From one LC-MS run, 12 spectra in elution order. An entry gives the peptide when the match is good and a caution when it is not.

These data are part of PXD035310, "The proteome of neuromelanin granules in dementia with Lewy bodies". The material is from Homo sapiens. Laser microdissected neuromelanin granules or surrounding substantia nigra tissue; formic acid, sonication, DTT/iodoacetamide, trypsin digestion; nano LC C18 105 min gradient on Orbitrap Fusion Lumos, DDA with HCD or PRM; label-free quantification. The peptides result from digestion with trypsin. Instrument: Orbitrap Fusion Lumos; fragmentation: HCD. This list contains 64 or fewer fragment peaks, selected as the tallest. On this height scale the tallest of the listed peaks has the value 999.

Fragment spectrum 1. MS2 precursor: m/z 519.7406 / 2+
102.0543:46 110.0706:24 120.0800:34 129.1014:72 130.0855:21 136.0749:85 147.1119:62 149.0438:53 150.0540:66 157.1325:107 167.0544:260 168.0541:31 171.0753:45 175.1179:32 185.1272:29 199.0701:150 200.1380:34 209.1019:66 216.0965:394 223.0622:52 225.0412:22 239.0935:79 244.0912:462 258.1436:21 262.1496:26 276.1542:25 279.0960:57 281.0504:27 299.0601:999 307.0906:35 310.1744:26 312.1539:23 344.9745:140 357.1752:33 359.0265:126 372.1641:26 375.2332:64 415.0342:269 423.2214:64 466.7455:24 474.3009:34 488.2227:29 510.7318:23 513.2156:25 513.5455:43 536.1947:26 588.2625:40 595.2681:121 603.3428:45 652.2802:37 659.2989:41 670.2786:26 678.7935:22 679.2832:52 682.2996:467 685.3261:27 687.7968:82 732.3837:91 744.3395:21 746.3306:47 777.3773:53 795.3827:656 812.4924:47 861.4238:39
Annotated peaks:
- y1, 147.1119
- y2, 276.1542
- y3, 423.2214
- y5, 595.2681
- y6, 682.2996
- y7, 795.3827
- b2, 244.0912
- b3, 357.1752
- y1-18, 129.1014
- y1-17, 130.0855
- y2-18, 258.1436
- y7-18, 777.3773
- a2, 216.0965
- prec-18^2, 510.7318
- imm E, 102.0543
- imm F, 120.0800
Candidates, best first:
* [Carbamidomethyl]-GELSGDFEK, 0.60
* GE[Carbamidomethyl]LSGDFEK, 0.10
Too few site-determining ions to place the modification firmly.
Observed mass: 1037.467 Da

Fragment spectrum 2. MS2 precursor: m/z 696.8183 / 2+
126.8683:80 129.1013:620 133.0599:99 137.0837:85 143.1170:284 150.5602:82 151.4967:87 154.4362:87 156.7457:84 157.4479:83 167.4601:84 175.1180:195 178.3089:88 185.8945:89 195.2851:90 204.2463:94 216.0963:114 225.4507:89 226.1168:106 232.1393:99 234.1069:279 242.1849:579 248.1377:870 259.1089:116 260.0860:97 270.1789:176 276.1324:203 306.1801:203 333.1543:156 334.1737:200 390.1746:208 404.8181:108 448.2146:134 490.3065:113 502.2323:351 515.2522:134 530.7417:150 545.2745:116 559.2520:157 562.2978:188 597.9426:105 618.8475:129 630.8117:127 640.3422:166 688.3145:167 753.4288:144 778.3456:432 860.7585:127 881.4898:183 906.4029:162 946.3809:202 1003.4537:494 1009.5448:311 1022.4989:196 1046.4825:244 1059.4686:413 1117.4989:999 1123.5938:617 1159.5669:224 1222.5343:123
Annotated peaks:
- y1, 175.1180
- y2, 232.1393
- y4, 448.2146
- y7, 778.3456
- y9, 906.4029
- y10, 1003.4537
- y10^2, 502.2323
- y11^2, 530.7417
- y12, 1117.4989
- y12^2, 559.2520
- b2, 276.1324
- b3, 333.1543
- b4, 390.1746
- a2, 248.1377
- int. PGA, 226.1168
Candidates, best first:
* [Carbamidomethyl]-AFGGPGAGC[Carbamidomethyl]ISEGR, 0.65
Observed mass: 1391.622 Da

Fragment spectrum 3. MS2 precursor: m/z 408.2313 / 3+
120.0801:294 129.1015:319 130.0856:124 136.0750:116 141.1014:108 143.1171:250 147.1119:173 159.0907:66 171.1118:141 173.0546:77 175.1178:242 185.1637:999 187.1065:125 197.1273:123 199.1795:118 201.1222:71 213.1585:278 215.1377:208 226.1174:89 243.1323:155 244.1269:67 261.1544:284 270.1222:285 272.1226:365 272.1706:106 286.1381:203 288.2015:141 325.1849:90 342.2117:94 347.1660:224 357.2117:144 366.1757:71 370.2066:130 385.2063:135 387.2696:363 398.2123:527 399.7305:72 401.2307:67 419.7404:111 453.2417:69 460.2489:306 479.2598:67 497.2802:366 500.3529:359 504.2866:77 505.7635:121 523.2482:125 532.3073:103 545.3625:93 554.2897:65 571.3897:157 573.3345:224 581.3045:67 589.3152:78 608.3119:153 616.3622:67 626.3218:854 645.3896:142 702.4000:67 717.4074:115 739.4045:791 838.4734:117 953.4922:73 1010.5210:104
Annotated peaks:
- y1, 147.1119
- y3, 398.2123
- y4, 497.2802
- y5, 626.3218
- y6, 739.4045
- y6^2, 370.2066
- y7, 838.4734
- y7^2, 419.7404
- y8, 953.4922
- y9, 1010.5210
- y9^2, 505.7635
- b2, 213.1585
- b4, 385.2063
- y1-18, 129.1015
- y1-17, 130.0856
- y2-17, 187.1065
- y5-18, 608.3119
- a2, 185.1637
- a4, 357.2117
- int. LG-28, 143.1171
- int. LG, 171.1118
- int. GD, 173.0546
- int. IE-28, 215.1377
- int. IE, 243.1323
- int. GDV, 272.1226
- int. LGD, 286.1381
Candidates, best first:
* VLGDVIEVH[Carbamidomethyl]GK, 0.40
Observed mass: 1221.672 Da

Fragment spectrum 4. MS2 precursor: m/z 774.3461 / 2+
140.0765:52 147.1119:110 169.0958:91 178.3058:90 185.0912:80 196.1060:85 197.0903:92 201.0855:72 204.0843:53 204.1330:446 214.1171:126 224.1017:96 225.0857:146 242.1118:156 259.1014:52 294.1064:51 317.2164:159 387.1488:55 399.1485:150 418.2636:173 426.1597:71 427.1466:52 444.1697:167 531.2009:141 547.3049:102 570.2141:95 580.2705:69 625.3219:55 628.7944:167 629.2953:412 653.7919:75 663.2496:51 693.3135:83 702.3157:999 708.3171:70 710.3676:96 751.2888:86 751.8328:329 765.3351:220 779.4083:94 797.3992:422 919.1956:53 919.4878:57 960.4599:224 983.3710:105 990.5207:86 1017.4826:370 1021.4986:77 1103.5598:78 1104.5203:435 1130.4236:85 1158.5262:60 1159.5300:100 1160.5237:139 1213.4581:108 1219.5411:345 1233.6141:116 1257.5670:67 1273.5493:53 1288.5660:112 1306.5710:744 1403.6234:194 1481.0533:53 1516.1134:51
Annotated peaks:
- y1, 147.1119
- y2, 204.1330
- y3, 317.2164
- y4, 418.2636
- y5, 547.3049
- y6, 710.3676
- y7, 797.3992
- y8, 960.4599
- y9, 1017.4826
- y10, 1104.5203
- y11, 1219.5411
- y12, 1306.5710
- y12^2, 653.7919
- y13, 1403.6234
- y13^2, 702.3157
- b2, 242.1118
- b4, 444.1697
- b5, 531.2009
- b7, 751.2888
- b10, 1130.4236
- y12-18, 1288.5660
- y13-18^2, 693.3135
- b2-18, 224.1017
- b4-18, 426.1597
- b6-18, 570.2141
- b9-18, 983.3710
- b11-18, 1213.4581
- a2, 214.1171
- prec-18^2, 765.3351
- int. PS, 185.0912
- int. PSDS, 387.1488
Candidates, best first:
* [Carbamidomethyl]-SPSDSGYSYETIGK, 0.55
Observed mass: 1546.678 Da

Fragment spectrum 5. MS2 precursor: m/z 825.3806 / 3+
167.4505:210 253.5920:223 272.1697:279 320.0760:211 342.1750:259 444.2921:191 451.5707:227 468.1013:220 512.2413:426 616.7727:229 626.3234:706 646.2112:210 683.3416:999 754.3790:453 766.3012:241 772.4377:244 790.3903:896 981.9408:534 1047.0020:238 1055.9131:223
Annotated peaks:
- y2, 272.1697
- y6, 626.3234
- y7, 683.3416
- y7^2, 342.1750
- y8, 754.3790
- b7, 512.2413
Candidates, best first:
* GAASGPAPGPGPAEEAGSEEAGPAGEPR with an M+1 precursor, 0.60
Observed mass: 2473.120 Da (M+1 peak)

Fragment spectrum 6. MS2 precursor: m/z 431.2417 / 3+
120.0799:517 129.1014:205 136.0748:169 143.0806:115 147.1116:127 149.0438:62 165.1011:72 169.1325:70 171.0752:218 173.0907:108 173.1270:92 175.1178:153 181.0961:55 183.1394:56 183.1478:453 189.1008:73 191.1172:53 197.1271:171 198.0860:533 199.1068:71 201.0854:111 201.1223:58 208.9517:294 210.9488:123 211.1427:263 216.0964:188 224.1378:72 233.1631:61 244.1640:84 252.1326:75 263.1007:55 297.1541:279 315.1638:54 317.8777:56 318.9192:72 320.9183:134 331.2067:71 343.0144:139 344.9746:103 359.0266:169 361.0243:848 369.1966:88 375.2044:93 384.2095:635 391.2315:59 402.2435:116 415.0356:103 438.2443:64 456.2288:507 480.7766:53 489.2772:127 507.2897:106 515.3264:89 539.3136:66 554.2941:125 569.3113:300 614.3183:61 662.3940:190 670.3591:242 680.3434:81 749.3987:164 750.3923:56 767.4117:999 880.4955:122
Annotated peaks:
- y1, 175.1178
- y3, 369.1966
- y4, 456.2288
- y5, 569.3113
- y6, 670.3591
- y7, 767.4117
- y7^2, 384.2095
- y8, 880.4955
- y9^2, 489.2772
- b2, 216.0964
- b3, 315.1638
- y7-18, 749.3987
- y7-18^2, 375.2044
- b2-18, 198.0860
- b3-18, 297.1541
- b5-18, 507.2897
- int. VP-28, 169.1325
- int. TV-28, 173.1270
- int. PT-18, 181.0961
- int. PL-28, 183.1478
- int. VP, 197.1271
- int. PT, 199.1068
- int. TV, 201.1223
- int. PL, 211.1427
Candidates, best first:
* [Carbamidomethyl]-GTVPLPTISGHR, 0.70
Observed mass: 1290.703 Da

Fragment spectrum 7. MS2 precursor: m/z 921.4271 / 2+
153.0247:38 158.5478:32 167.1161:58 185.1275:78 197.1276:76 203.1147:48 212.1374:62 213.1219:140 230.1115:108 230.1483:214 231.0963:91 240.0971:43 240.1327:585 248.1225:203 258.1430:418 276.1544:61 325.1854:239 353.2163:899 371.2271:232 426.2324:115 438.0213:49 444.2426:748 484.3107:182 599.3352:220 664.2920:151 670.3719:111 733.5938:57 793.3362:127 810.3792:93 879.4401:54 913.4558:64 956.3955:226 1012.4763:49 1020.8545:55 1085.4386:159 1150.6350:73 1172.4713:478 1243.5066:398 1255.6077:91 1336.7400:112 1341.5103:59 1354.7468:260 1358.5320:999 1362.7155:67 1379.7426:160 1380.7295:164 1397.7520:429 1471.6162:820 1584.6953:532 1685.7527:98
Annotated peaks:
- y2, 276.1544
- y5, 664.2920
- y6, 793.3362
- y7, 956.3955
- y8, 1085.4386
- y9, 1172.4713
- y10, 1243.5066
- y11, 1358.5320
- y12, 1471.6162
- y13, 1584.6953
- y14, 1685.7527
- b2, 258.1430
- b3, 371.2271
- b4, 484.3107
- b5, 599.3352
- b6, 670.3719
- y11-17, 1341.5103
- b2-18, 240.1327
- b3-18, 353.2163
- a2, 230.1483
Candidates, best first:
* [Carbamidomethyl]-VTLLDASEYEC[Carbamidomethyl]EVEK, 0.85
Intensity explained: 64% | From protein: Band 4.1-like protein 1 (EPB41L1, Q9H4G0) | Location: 101-115 | Observed mass: 1840.840 Da | Residues whose order the peaks leave open: C11-V13, E14-K15

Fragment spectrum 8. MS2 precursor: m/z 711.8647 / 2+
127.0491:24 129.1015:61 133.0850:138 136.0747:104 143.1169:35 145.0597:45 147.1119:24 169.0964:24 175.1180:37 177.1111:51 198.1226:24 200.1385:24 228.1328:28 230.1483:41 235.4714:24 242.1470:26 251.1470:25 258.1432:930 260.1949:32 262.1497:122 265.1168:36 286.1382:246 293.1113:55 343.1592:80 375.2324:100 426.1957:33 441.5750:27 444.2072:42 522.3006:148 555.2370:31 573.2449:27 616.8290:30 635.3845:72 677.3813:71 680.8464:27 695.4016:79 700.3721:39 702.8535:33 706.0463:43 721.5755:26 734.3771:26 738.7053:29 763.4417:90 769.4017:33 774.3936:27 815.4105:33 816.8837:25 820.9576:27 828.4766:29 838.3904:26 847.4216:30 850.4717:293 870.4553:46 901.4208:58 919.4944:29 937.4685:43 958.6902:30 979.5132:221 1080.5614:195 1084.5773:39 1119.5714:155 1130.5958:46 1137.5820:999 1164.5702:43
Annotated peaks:
- y1, 175.1180
- y2, 262.1497
- y3, 375.2324
- y4, 522.3006
- y5, 635.3845
- y6, 763.4417
- y7, 850.4717
- y8, 979.5132
- y9, 1080.5614
- y10, 1137.5820
- b2, 286.1382
- b3, 343.1592
- b4, 444.2072
- b5, 573.2449
- b8, 901.4208
- y10-18, 1119.5714
- y11-18^2, 616.8290
- b4-18, 426.1957
- b5-18, 555.2370
- a1, 145.0597
- a2, 258.1432
- prec-18^2, 702.8535
- int. QI, 242.1470
Candidates, best first:
* [Carbamidomethyl]-DLGTESQIFISR, 0.55
* D[Carbamidomethyl]LGTESQIFISR, 0.10
Too few site-determining ions to place the modification firmly.
Observed mass: 1421.715 Da

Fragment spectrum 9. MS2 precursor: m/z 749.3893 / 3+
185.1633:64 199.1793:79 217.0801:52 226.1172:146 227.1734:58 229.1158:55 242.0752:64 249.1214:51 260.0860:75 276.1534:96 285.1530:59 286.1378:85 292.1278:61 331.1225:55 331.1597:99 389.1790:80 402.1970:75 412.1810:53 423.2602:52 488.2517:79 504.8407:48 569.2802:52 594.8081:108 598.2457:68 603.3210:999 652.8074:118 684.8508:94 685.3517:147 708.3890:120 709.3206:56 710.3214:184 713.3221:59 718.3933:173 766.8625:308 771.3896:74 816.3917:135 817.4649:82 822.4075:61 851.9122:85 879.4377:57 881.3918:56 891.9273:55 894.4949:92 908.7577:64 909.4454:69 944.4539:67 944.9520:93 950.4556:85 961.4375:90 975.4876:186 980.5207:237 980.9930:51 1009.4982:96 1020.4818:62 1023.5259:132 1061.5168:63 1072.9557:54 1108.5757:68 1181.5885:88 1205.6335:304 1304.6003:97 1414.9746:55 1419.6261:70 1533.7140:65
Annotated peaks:
- y3, 423.2602
- y6, 708.3890
- y8, 894.4949
- y9, 1023.5259
- y11, 1181.5885
- b3, 331.1225
- b6, 709.3206
- b7, 822.4075
- b8, 950.4556
- b6 isotope, 710.3214
Candidates, best first:
* SDQHIQLQLSAESVGEVYIK with an M+2 precursor, 0.90
Intensity explained: 14% | From protein: Fibroblast growth factor 1 (FGF1, P05230) | Location: 53-72 | Observed mass: 2245.146 Da (M+2 peak) | Residues whose order the peaks leave open: S1-Q3, H4-Q6, S10-A11, S13-V14, G15-V17, Y18-K20

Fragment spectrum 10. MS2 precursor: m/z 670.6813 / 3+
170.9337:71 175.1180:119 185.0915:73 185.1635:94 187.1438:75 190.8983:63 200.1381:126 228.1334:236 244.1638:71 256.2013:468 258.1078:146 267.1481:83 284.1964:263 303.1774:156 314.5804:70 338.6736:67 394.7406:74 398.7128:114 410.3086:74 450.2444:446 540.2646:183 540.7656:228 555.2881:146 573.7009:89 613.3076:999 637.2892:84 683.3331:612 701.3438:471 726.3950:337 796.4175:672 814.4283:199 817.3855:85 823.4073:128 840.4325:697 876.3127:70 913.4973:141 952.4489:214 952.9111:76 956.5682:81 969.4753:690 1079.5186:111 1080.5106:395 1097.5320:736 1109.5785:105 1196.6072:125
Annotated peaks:
- y1, 175.1180
- y2, 303.1774
- y3, 450.2444
- y4, 613.3076
- y5, 726.3950
- y6, 840.4325
- y7, 969.4753
- y8, 1097.5320
- y9, 1196.6072
- b2, 284.1964
- b6, 701.3438
- b7, 814.4283
- b8, 913.4973
- y6-17, 823.4073
- y7-17, 952.4489
- y8-18, 1079.5186
- y8-17, 1080.5106
- y8-18^2, 540.2646
- b6-18, 683.3331
- b7-18, 796.4175
- a2, 256.2013
- int. VQ-28, 200.1381
- int. VQ, 228.1334
- int. QE, 258.1078
- y8-18^2 isotope, 540.7656
Candidates, best first:
* [Carbamidomethyl]-ILSNESLVQENLYFQR, 0.60
Observed mass: 2009.022 Da

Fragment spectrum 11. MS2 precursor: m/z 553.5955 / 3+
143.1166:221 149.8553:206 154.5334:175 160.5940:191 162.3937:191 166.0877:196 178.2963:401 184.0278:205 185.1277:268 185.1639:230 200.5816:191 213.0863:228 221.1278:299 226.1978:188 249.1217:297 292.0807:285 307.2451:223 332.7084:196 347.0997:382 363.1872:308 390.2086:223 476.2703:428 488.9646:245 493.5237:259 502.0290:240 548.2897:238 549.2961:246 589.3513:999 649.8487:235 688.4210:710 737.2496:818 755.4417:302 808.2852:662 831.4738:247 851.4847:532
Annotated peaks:
- y3, 363.1872
- y4, 476.2703
- y5, 589.3513
- y6, 688.4210
- y7, 851.4847
- b2, 347.0997
- b5, 737.2496
- b6, 808.2852
Candidates, best first:
* [Carbamidomethyl]-C[Carbamidomethyl]EFQDAYVLLSEK, 0.70
Observed mass: 1657.765 Da

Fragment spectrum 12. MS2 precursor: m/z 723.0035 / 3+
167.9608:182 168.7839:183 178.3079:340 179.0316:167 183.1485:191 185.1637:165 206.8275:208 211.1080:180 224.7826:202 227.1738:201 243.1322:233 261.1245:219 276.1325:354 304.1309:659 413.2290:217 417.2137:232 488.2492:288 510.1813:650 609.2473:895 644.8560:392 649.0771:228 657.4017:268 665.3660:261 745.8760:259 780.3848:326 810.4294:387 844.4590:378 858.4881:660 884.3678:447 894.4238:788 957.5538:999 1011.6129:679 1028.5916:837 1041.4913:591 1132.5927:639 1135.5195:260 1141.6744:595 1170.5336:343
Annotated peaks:
- y7, 780.3848
- y8, 894.4238
- y9, 1041.4913
- y10, 1170.5336
- b4, 510.1813
- b5, 609.2473
- b7, 884.3678
Candidates, best first:
* [Carbamidomethyl]-SSYDVFQLEFNDGAYNIK, 0.35
Observed mass: 2165.989 Da